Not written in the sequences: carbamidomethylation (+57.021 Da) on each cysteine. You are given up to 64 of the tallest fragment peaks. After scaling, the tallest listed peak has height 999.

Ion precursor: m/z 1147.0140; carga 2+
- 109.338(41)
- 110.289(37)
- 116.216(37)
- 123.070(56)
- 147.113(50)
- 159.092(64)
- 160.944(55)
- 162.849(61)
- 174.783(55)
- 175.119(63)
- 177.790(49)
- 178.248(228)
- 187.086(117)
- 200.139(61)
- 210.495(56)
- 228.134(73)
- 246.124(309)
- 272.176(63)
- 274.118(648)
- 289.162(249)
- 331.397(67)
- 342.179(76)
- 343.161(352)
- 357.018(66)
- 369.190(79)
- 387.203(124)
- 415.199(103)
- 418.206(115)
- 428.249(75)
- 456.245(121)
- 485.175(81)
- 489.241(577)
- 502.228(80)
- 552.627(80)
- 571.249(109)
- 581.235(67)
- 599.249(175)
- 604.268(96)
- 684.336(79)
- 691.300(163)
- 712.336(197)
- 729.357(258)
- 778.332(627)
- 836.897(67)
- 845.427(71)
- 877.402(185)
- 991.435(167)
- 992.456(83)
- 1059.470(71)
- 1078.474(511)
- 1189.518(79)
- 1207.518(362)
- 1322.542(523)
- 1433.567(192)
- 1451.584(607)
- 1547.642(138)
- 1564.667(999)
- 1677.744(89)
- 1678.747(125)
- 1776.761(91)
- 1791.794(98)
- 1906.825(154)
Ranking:
- SWIDNILEDESNVSSDAENR 0.99
Modified residues: none | Molecular formula: C94H145N27O40 | Calculated monoisotopic mass: 2292.0142 Da | Precursor error: -0.3 ppm | Bond coverage: 18 of 19 | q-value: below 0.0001 | Observed mass: 2292.013 Da | Stretches of unproven order: S1-W2
Assigned peaks:
- 109.338(41) (unassigned)
- 110.289(37) (unassigned)
- 116.216(37) (unassigned)
- 123.070(56) (unassigned)
- 147.113(50) (unassigned)
- 159.092(64) (immonium W)
- 160.944(55) (unassigned)
- 162.849(61) (unassigned)
- 174.783(55) (unassigned)
- 175.119(63) (y1)
- 177.790(49) (unassigned)
- 178.248(228) (unassigned)
- 187.086(117) (unassigned)
- 200.139(61) (int. NI-28)
- 210.495(56) (unassigned)
- 228.134(73) (int. NI)
- 246.124(309) (a2)
- 272.176(63) (unassigned)
- 274.118(648) (b2)
- 289.162(249) (y2)
- 331.397(67) (unassigned)
- 342.179(76) (unassigned)
- 343.161(352) (int. IDN)
- 357.018(66) (unassigned)
- 369.190(79) (b3-18)
- 387.203(124) (b3)
- 415.199(103) (int. WID)
- 418.206(115) (y3)
- 428.249(75) (unassigned)
- 456.245(121) (int. IDNI)
- 485.175(81) (unassigned)
- 489.241(577) (y4)
- 502.228(80) (b4)
- 552.627(80) (unassigned)
- 571.249(109) (unassigned)
- 581.235(67) (unassigned)
- 599.249(175) (b5-17)
- 604.268(96) (y5)
- 684.336(79) (unassigned)
- 691.300(163) (y6)
- 712.336(197) (b6-17)
- 729.357(258) (b6)
- 778.332(627) (y7)
- 836.897(67) (unassigned)
- 845.427(71) (unassigned)
- 877.402(185) (y8)
- 991.435(167) (y9)
- 992.456(83) (unassigned)
- 1059.470(71) (unassigned)
- 1078.474(511) (y10)
- 1189.518(79) (y11-18)
- 1207.518(362) (y11)
- 1322.542(523) (y12)
- 1433.567(192) (y13-18)
- 1451.584(607) (y13)
- 1547.642(138) (y14-17)
- 1564.667(999) (y14)
- 1677.744(89) (y15)
- 1678.747(125) (y15 iso1)
- 1776.761(91) (unassigned)
- 1791.794(98) (y16)
- 1906.825(154) (y17)

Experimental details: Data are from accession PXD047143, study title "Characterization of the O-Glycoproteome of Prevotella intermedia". The sample material stems from Prevotella intermedia ATCC 25611 = DSM 20706. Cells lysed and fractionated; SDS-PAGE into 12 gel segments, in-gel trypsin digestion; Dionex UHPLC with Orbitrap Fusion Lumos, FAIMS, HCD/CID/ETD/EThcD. The sample: strain: ATCC 25611. The sample was digested using trypsin. Spectra were acquired on Orbitrap Fusion Lumos.